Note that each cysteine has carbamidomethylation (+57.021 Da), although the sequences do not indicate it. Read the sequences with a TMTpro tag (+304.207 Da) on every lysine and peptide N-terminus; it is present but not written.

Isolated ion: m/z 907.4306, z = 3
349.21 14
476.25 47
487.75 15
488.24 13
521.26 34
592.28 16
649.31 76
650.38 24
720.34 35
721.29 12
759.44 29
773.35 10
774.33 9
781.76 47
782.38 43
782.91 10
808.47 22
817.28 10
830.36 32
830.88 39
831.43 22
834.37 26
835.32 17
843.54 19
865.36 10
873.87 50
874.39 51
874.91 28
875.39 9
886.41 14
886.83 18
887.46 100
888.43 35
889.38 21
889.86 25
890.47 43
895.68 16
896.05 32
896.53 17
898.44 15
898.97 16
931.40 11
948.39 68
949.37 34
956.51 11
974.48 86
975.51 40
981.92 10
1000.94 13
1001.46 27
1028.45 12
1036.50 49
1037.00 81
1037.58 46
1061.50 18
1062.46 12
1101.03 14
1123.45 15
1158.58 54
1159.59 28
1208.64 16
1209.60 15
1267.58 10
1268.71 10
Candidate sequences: {"GNPGEQSPSPEQFINNAGAGDSSR": 0.99}
Modifications: only the fixed ones; Calculated monoisotopic mass: 2719.2759 Da; Error: -2.2 ppm; Explained intensity: 62%; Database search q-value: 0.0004; Taxon: Homo sapiens; Observed mass: 2719.270 Da
Identified fragments: y3 = 349.21, y5 = 521.26, y6 = 592.28, y7 = 649.31, y8 = 720.34, y9 = 834.37, y10 = 948.39, y11 = 1061.50, y12 = 1208.64, y15++ = 781.76, y17++ = 874.39, y19++ = 981.92, b2 = 476.25, b5 = 759.44, b6 = 887.46, b7 = 974.48, b9 = 1158.58, b13++ = 830.88, b14++ = 886.83, b16++ = 1001.46, b17++ = 1036.50, b19++ = 1101.03, y10-NH3 = 931.40, b7-H2O = 956.51, y7 iso1 = 650.38, y8 iso1 = 721.29, y9 iso1 = 835.32, b6 iso1 = 888.43, y10 iso1 = 949.37, b7 iso1 = 975.51, y11 iso1 = 1062.46, b9 iso1 = 1159.59, y12 iso1 = 1209.60

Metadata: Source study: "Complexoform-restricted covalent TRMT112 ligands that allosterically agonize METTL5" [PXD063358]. The sample comes from Homo sapiens. Proteins were subjected to digestion with trypsin. MS/MS fragmentation: CID. Fragments were measured at unit resolution, so match them within 0.5 m/z.